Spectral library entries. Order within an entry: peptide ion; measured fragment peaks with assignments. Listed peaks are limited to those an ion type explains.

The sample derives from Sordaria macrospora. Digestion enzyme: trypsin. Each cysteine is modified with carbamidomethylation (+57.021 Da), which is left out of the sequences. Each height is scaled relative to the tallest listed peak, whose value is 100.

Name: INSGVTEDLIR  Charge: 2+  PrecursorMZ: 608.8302
  989.53: 100 [y9]
  86.10: 96 [imm L/I]
  746.40: 93 [y6]
  902.49: 34 [y8]
  228.13: 31 [b2]
  1103.57: 19 [y10]
  845.47: 18 [y7]
  645.36: 17 [y5]
  175.12: 16 [y1]
  183.11: 15 [internal VT-H2O]
  211.11: 14 [b2-NH3]
  401.29: 14 [y3]
  355.16: 12 [b4-NH3]
  516.31: 12 [y4]
  202.08: 10 [internal NS]
  200.14: 8 [a2]
  315.17: 8 [b3]
  259.10: 7 [internal NSG]
  358.17: 7 [internal NSGV]
  1086.54: 6 [y10-NH3]
  543.28: 5 [y10-H2O²⁺]
  288.20: 5 [y2]
  174.09: 4 [internal NS-CO]
  201.12: 4 [internal VT]
  241.09: 4 [internal NSG-H2O]
  244.13: 3 [internal SGV]
  971.51: 3 [y9-H2O]
  87.06: 3 [imm N]
  84.04: 3 [imm E-H2O]
  88.04: 3 [imm D]
  486.26: 3 [y9-H2O²⁺]
  298.14: 3 [b3-NH3]
How sure: near certain, 99%

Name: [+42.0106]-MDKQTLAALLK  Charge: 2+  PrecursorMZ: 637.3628
  129.10: 100 [y1-H2O]
  857.54: 50 [y8]
  729.49: 43 [y7]
  147.11: 42 [y1]
  260.20: 36 [y2]
  244.13: 34 [internal DK]
  996.51: 26 [b9-H2O]
  130.09: 25 [y1-NH3]
  840.52: 25 [y8-NH3]
  515.36: 20 [y5]
  104.05: 19 [imm M]
  545.24: 16 [b4]
  901.43: 15 [b8]
  527.23: 15 [b4-H2O]
  174.06: 15 [b1]
  839.53: 14 [y8-H2O]
  628.44: 12 [y6]
  444.32: 12 [y4]
  493.32: 12 [y9²⁺]
  146.06: 12 [a1]
  628.84: 11 [p-NH3²⁺]
  373.28: 11 [y3]
  883.43: 10 [b8-H2O]
  1100.66: 7 [y10]
  985.63: 6 [y9]
  1014.52: 6 [b9]
  215.14: 6 [internal TL]
  415.70: 6 [b7²⁺]
  550.83: 6 [y10²⁺]
  759.37: 5 [b6]
  256.17: 5 [internal LAA]
  101.07: 4 [imm Q]
How sure: near certain, 99%